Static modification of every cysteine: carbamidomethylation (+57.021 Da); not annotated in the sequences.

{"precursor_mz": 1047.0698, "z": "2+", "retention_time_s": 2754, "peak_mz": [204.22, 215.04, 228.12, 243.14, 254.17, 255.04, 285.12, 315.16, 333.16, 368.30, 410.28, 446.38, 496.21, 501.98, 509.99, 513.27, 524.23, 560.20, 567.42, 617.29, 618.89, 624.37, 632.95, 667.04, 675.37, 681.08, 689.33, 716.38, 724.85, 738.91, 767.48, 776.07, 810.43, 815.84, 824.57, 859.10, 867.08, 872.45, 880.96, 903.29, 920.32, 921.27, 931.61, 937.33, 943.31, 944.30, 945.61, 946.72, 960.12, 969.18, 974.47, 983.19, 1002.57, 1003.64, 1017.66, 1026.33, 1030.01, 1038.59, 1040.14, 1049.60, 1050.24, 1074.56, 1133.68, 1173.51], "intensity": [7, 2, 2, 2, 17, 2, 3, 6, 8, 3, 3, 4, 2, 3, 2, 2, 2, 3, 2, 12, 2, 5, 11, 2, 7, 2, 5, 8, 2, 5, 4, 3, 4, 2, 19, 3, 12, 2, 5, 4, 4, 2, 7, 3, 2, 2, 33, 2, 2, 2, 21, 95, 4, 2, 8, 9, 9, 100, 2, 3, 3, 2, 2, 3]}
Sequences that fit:
1. RPRPNVAEVMNIVGNIEGK (confident)
Mods: none
Formula: C89H153N29O27S
Theoretical neutral mass: 2092.1211 Da
Mass error: +1.9 ppm
Matched intensity: 31%
Bond coverage: 11 of 18
Source protein: Ribose-phosphate pyrophosphokinase (prs, P14193)
Residues: 200-218
Species: Bacillus subtilis
Stretches of unproven order: P4-N11
Annotation:
204.22,y(2)
333.16,y(3)
446.38,y(4)
560.20,y(5)
617.29,y(6)
716.38,y(7)
969.18,y(18)^2
254.17,b(2)
410.28,b(3)
632.95,b(11)^2
824.57,b(15)^2
945.61,b(17)^2
974.47,b(18)^2
315.16,y(3)-H2O
1002.57,b(9)-NH3
1133.68,b(10)-NH3
1003.64,b(9)-NH3 13C

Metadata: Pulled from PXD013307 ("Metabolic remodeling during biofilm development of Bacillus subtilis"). Origin (species): Bacillus subtilis subsp. subtilis NCIB 3610 = ATCC 6051 = DSM 10. Recorded for this sample: strain: NCIB 3610; material: pellicle biofilm cells; time: 32 h. Protein digestion was performed with trypsin. Spectra were acquired by HCD fragmentation. The fragment scans are low resolution (about ±0.5 m/z).